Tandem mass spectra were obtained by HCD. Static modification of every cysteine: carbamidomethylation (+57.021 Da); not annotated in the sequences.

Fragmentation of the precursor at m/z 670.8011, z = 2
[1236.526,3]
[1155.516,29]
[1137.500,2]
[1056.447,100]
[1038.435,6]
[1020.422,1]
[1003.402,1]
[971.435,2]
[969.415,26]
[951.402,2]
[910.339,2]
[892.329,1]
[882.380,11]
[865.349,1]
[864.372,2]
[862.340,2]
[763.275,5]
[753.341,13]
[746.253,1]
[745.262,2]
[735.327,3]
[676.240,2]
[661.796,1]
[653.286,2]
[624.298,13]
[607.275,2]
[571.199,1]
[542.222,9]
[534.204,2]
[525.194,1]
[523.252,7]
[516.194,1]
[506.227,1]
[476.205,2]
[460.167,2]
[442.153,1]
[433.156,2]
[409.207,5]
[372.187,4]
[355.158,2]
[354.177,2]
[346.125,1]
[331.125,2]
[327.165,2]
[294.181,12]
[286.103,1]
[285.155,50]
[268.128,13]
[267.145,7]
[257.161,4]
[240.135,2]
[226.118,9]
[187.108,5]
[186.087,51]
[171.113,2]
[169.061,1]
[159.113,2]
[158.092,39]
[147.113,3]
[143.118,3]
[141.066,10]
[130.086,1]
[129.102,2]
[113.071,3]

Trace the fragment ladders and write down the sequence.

The precursor ion at m/z 670.8011 carries charge 2+, so its neutral mass is 1339.588 Da.

In the y series, reading runs from the C-terminus and begins at water plus a proton (19.018):
y1 147.113: +128.095 = K
y2 294.181: +147.068 = F
y3 409.207: +115.026 = D
y4 523.252: +114.045 = N
y5 624.298: +101.046 = T
y6 753.341: +129.043 = E
y7 882.380: +129.039 = E
y8 969.415: +87.035 = S
y9 1056.447: +87.032 = S
y10 1155.516: +99.069 = V
Beyond the last y ion, up to the whole peptide (MH+): 185.08 = a gap that may be A + N, or G + Q (this step gives no order)

Beginning at a proton (1.007), read the b ions from the N-terminus:
b2 186.087: +185.080 = a gap that may be A + N, or G + Q (this step gives no order)
b3 285.155: +99.068 = V
b4 372.187: +87.032 = S

Partial sequence: {185.080}VSSEETNDFK.

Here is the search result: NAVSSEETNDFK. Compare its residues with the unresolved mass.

185.080 Da is NA, whose residues add up to 185.080.
Total: 1339.589 Da calculated, 1339.588 Da from the precursor.

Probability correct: 0.99
Labelled peaks:
- y1-H2O+, 129.10
- y1-NH3+, 130.09
- internal-AV-CO, 143.12
- y1+, 147.11
- a2+, 158.09
- internal-VS-CO, 159.11
- b2-NH3+, 169.06
- internal-AV, 171.11
- b2+, 186.09
- internal-VS, 187.11
- a3+, 257.16
- b3-H2O+, 267.15
- b3-NH3+, 268.13
- b3+, 285.16
- y2+, 294.18
- internal-TND, 331.13
- internal-SEE, 346.13
- b4-H2O+, 354.18
- b4-NH3+, 355.16
- b4+, 372.19
- y3+, 409.21
- internal-SSEE, 433.16
- internal-ETND, 460.17
- y8-H2O++, 476.21
- y4-NH3+, 506.23
- y4+, 523.25
- y5-NH3+, 607.28
- y5+, 624.30
- p-H2O++, 661.80
- y6-H2O+, 735.33
- y6+, 753.34
- y7-H2O+, 864.37
- y7-NH3+, 865.35
- y7+, 882.38
- y8-H2O+, 951.40
- y8+, 969.42
- y9-H2O+, 1038.44
- y9+, 1056.45
- y10-H2O+, 1137.50
- y10+, 1155.52